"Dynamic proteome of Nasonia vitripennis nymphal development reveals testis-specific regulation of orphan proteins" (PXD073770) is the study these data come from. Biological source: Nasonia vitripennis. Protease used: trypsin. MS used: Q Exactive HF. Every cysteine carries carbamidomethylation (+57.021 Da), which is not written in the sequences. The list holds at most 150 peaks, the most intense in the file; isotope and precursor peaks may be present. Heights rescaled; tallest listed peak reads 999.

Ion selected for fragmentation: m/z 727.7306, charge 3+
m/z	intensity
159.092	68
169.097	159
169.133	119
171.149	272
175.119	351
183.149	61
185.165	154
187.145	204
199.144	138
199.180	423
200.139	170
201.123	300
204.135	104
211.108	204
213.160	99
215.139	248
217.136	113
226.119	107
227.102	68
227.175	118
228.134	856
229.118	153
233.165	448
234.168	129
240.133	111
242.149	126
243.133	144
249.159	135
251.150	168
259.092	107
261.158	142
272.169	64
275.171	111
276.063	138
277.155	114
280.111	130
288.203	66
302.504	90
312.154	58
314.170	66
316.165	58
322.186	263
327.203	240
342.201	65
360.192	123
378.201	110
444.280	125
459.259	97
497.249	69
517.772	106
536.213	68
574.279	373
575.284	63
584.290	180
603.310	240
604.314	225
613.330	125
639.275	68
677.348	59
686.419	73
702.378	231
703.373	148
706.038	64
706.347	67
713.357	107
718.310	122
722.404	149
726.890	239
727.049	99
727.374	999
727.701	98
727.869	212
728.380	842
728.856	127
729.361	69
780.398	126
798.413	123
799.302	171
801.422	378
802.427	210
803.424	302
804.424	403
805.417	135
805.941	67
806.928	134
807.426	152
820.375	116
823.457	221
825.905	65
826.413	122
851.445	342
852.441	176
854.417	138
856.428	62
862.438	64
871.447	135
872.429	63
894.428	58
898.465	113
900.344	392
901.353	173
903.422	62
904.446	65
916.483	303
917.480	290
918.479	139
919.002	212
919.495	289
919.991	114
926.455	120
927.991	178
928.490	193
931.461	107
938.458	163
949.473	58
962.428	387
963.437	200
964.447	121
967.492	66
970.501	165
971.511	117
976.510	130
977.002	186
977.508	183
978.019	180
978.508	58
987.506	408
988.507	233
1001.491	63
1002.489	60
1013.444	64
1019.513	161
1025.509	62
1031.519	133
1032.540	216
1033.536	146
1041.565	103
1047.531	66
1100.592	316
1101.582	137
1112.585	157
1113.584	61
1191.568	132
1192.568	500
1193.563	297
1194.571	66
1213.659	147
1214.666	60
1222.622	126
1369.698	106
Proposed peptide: VQVLENGDLLIADVKPSDAGK (very strong, 99%)
Modifications: none
Matched intensity: 25%
Bonds covered: 13 of 20
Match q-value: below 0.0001
Measured neutral mass: 2180.170 Da
Interpreted peaks: 204.135 = y(2) | 275.171 = y(3) | 574.279 = y(6) | 702.378 = y(7) | 916.483 = y(9) | 987.506 = y(10) | 1100.592 = y(11) | 1213.659 = y(12) | 806.928 = y(16)^2 | 871.447 = y(17)^2 | 927.991 = y(18)^2 | 1041.565 = y(20)^2 | 228.134 = b(2) | 327.203 = b(3) | 898.465 = y(9)-H2O | 798.413 = y(16)-NH3^2 | 862.438 = y(17)-H2O^2 | 919.002 = y(18)-H2O^2 | 919.495 = y(18)-NH3^2 | 1032.540 = y(20)-H2O^2 | 211.108 = b(2)-NH3 | 200.139 = a(2) | 342.201 = VLE internal | 575.284 = y(6)+i | 807.426 = y(16)^2+i | 917.480 = y(9)+i | 918.479 = y(9)+2i | 919.991 = y(18)-NH3^2+i | 928.490 = y(18)^2+i | 988.507 = y(10)+i | 1214.666 = y(12)+i
Looks chimeric with: FICDITVGEELR/2 at m/z 726.36, with 175.119 = y(1) | 261.158 = b(2) | 288.203 = y(2) | 536.213 = b(4) | 603.310 = y(5) | 803.424 = y(7) | 1191.568 = y(10)